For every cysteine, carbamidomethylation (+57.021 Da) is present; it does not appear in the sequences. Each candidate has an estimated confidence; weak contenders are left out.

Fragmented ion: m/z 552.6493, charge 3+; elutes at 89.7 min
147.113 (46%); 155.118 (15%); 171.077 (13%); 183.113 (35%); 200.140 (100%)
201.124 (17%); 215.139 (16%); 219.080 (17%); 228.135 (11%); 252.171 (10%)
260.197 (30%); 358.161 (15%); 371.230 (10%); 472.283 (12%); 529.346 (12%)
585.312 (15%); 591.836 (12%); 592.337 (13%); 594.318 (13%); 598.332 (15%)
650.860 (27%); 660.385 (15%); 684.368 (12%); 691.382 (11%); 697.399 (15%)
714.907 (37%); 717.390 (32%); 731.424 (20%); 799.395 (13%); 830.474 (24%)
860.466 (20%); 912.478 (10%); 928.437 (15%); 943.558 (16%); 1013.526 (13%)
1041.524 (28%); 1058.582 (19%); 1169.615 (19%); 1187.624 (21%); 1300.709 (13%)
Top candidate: NIKLEDLLGRDEIK, probability 99%
Modified residues: none
Elemental formula: C72H126N20O24
Calculated monoisotopic mass: 1654.9254 Da
Backbone bonds with an ion: 9 of 13
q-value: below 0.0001
From protein: Polysaccharide biosynthesis protein (cap5D, D5RFH5)
Observed mass: 1654.926 Da
Order taken from the database: N1-I2, G9-E12
Peak annotations:
* 200.140 = a2
* 147.113 = y1
* 714.907 = y12²⁺
* 717.390 = y6
* 260.197 = y2
* 650.860 = y11²⁺
* 830.474 = y7
* 1187.624 = y10
* 1058.582 = y9
* 1169.615 = y10-H2O
* 943.558 = y8
* 358.161 = int. LED
* 585.312 = y10-H2O²⁺
* 1300.709 = y11
* 594.318 = y10²⁺
* 472.283 = y8²⁺
* 228.135 = b2
* 371.230 = y3-H2O

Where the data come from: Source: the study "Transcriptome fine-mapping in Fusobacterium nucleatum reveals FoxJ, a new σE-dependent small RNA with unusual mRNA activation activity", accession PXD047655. The sample derives from Fusobacterium nucleatum subsp. nucleatum ATCC 23726. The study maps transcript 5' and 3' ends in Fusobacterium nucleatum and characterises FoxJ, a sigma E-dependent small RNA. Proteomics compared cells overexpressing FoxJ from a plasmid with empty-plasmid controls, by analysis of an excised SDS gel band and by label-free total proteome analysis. Recorded for this sample: strain: ATCC 23726; material: cells; genome: NZ_CP028109.1. The proteins underwent trypsin digestion. Acquisition details: instrument Orbitrap Fusion, fragmentation HCD.